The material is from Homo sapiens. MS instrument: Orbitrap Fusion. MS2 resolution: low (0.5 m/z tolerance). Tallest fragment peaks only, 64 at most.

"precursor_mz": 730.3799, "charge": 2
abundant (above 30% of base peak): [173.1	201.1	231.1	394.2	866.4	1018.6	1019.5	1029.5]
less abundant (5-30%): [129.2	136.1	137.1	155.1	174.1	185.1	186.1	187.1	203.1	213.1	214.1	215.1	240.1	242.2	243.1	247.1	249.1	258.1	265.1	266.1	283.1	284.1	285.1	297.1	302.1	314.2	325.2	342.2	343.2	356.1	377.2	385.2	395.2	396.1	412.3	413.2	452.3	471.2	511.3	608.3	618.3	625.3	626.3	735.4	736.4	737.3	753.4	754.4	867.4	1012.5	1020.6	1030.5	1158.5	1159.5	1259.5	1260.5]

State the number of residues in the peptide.
Its length is 12 residues.

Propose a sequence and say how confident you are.
SLTEYLQNVEQK[+8.0142] [99%]

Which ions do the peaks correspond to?
136.1 = Y immonium, 155.1 = y1, 173.1 = a2, 201.1 = b2, 265.1 = y2-H2O, 266.1 = y2-NH3, 283.1 = y2, 284.1 = b3-H2O, 302.1 = b3, 377.2 = y6++, 394.2 = y3-H2O, 412.3 = y3, 413.2 = b4-H2O, 511.3 = y4, 608.3 = y5-NH3, 625.3 = y5, 626.3 = y5 isotope, 735.4 = y6-H2O, 736.4 = y6-NH3, 737.3 = y6-NH3 isotope, 753.4 = y6, 754.4 = y6 isotope, 866.4 = y7, 867.4 = y7 isotope, 1012.5 = y8-NH3, 1029.5 = y8, 1158.5 = y9, 1259.5 = y10, 1260.5 = y10 isotope

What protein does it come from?
Kinesin-1 heavy chain (KIF5B, P33176), residues 645 to 656.

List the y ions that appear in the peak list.
y1, y2, y3, y4, y5, y6, y7, y8, y9 and y10.